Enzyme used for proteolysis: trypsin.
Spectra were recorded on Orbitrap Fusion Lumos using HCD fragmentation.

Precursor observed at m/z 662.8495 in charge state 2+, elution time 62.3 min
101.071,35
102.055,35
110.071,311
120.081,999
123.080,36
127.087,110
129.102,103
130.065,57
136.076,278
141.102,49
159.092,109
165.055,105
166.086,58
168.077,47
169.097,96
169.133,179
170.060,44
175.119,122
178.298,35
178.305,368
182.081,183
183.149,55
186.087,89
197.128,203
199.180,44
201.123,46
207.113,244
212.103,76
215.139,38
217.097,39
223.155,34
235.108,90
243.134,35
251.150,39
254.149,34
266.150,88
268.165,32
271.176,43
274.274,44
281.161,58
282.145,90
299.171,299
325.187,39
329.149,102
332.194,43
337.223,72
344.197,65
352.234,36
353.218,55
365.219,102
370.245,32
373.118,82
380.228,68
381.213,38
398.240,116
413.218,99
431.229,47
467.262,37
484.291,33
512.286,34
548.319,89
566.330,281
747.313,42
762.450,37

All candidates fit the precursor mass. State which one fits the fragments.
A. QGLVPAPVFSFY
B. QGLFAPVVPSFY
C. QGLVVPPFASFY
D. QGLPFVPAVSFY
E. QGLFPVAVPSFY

Selected: A, QGLVPAPVFSFY.

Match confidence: confident
Matched peaks: 182.081 [y1], 329.149 [y2], 186.087 [b2], 299.171 [b3], 398.240 [b4], 566.330 [b6], 762.450 [b8], 168.077 [b2-H2O], 281.161 [b3-H2O], 282.145 [b3-NH3], 380.228 [b4-H2O], 381.213 [b4-NH3], 548.319 [b6-H2O], 101.071 [a1], 271.176 [a3], 370.245 [a4], 141.102 [int(PA-CO)], 169.097 [int(PA)], 169.133 [int(VP-CO)], 197.128 [int(VP)], 207.113 [int(FS-CO)], 217.097 [int(FS-H2O)], 235.108 [int(FS)], 266.150 [int(PAP)], 268.165 [int(VPA)], 344.197 [int(PVF)], 365.219 [int(VPAP)], 431.229 [int(PVFS)], 512.286 [int(PAPVF)], 120.081 [imm. F], 136.076 [imm. Y]